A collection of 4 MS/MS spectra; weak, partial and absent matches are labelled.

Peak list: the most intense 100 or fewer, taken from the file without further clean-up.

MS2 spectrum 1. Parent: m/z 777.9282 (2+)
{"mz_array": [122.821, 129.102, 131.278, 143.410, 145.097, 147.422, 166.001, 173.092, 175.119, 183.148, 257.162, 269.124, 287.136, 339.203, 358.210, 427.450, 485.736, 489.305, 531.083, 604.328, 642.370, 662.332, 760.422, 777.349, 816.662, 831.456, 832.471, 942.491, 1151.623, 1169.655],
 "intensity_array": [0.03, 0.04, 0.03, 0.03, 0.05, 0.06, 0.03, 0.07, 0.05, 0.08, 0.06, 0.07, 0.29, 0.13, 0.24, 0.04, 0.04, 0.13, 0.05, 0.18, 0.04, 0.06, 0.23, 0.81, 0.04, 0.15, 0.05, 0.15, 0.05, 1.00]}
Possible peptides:
#1 TAGGVPIQAGVN(+0.98)LQTK: 90%
Assignments: 129.102 y1-H2O, 145.097 a2, 173.092 b2, 269.124 b4-H2O, 287.136 b4, 339.203 internal PIQ, 358.210 y3-H2O, 489.305 y4, 604.328 y5, 760.422 y7, 831.456 y8, 942.491 y9-NH3, 1169.655 y11

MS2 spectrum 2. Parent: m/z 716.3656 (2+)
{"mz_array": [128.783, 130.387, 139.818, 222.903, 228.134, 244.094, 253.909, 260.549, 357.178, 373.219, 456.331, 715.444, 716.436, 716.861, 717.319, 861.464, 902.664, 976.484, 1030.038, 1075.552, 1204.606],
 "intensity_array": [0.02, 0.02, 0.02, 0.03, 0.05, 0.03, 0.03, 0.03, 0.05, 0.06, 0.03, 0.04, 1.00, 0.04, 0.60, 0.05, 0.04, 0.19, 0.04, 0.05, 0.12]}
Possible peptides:
#1 LNEVDSAW(+15.99)KPTR: 35%
Assignments: 228.134 b2, 244.094 internal NE, 357.178 b3, 373.219 y3, 861.464 y7, 976.484 y8, 1075.552 y9, 1204.606 y10

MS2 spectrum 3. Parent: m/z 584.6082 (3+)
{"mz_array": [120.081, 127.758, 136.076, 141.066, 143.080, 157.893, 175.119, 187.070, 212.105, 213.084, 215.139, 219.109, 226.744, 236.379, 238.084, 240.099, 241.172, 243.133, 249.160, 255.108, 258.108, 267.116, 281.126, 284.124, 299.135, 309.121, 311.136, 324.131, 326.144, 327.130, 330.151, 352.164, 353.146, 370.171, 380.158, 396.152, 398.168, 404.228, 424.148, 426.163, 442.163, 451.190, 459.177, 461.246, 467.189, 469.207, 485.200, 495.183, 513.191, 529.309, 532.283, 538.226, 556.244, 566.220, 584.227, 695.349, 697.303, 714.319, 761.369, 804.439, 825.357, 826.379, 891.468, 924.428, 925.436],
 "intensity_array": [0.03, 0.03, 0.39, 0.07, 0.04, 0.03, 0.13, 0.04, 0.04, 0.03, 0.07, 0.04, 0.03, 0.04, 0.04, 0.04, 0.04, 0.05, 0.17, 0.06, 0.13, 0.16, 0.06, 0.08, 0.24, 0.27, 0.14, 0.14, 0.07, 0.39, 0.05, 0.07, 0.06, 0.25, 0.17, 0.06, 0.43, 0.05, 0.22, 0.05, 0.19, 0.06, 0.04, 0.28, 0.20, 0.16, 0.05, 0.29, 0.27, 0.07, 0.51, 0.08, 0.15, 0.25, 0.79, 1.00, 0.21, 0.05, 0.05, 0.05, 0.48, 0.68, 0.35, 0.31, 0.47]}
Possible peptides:
#1 DAHMELQVMYAGTQR with an M+2 precursor: 99%
Assignments: 136.076 imm(Y), 175.119 y1, 187.070 b2, 324.131 b3, 404.228 y3, 461.246 y4, 532.283 y5, 695.349 y6, 697.303 b6, 825.357 b7, 826.379 y7, 924.428 b8, 925.436 b8 iso1

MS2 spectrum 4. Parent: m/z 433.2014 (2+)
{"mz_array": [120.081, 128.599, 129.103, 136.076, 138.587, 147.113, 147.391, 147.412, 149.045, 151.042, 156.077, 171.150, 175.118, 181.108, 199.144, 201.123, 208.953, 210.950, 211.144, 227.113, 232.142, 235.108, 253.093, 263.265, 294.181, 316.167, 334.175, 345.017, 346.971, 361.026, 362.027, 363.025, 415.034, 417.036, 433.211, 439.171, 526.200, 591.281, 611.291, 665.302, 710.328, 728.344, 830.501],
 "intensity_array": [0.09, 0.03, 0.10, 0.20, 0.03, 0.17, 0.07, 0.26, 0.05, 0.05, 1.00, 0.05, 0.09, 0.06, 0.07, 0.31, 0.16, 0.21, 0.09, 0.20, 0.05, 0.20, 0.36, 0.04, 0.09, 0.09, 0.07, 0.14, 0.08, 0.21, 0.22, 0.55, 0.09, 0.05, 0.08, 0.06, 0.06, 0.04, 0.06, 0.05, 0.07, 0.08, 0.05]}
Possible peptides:
#1 HDWSLAH: 99%
Assignments: 156.077 y1, 227.113 y2, 253.093 b2, 439.171 b3, 526.200 b4, 710.328 b6, 728.344 y6

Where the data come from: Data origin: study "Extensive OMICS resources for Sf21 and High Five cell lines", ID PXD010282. The study's record names Spodoptera frugiperda and Trichoplusia ni. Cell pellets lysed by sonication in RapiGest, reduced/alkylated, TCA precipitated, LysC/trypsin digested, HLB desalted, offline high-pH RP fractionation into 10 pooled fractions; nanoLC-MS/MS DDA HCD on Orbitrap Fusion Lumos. Proteins were cut into peptides with trypsin. Peaks come from MaxQuant's processed lists, in which most multiply charged fragments are given as 1+.